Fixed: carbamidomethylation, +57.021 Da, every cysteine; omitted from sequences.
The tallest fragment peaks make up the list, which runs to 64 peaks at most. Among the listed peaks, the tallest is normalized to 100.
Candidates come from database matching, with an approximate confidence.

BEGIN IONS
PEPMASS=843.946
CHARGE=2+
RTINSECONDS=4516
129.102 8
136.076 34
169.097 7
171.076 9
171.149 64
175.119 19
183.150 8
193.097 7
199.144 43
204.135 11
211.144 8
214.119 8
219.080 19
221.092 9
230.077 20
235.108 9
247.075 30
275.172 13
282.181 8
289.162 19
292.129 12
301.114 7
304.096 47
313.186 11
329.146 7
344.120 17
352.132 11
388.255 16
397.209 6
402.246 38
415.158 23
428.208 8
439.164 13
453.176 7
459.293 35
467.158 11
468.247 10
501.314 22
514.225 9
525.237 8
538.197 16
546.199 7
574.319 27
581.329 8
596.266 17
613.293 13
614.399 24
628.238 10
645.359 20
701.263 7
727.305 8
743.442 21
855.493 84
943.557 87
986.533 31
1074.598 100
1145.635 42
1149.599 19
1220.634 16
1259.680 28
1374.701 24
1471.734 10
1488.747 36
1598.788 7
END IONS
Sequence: VVNDNAMVTELVLNR (high, 99%)
Calculated monoisotopic mass: 1685.8771 Da | Matched intensity: 52% | Bonds covered: 12 of 14 | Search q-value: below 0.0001 | Organism: Myxococcus xanthus | Measured neutral mass: 1685.877 Da | Residues whose order the peaks leave open: V8-T9
Fragment matches: a2 (171.149); y1 (175.119); b2 (199.144); int VN (214.119); int ND (230.077); y2 (289.162); int DNA (301.114); b3 (313.186); int VND (329.146); int NDN (344.120); y3 (402.246); int NDNA (415.158); y4 (501.314); b6-NH3 (596.266); b6 (613.293); y5 (614.399); b7-NH3 (727.305); y6 (743.442); y8 (943.557); y9 (1074.598); y10 (1145.635); y11 (1259.680); y12 (1374.701); y13 (1488.747)
Probably co-isolated: DMGYAYMPIADALAGK, charge 2, m/z 843.90; its peaks: y2 (204.135); b2 (247.075); y3 (275.172); b3 (304.096); y4 (388.255); y5 (459.293); b4 (467.158); b5 (538.197); y6 (574.319); y7 (645.359); b6 (701.263); y9 (855.493); y10 (986.533); y11 (1149.599); y12 (1220.634)

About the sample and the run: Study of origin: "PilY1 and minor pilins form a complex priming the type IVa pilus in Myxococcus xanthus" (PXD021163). The sample analysed here came from Myxococcus xanthus DK 1622. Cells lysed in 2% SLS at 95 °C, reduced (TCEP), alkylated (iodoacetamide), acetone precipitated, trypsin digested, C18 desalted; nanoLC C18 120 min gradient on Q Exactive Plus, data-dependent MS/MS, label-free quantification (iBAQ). The sample: strain: DK1622 derivative. The digest was prepared with trypsin.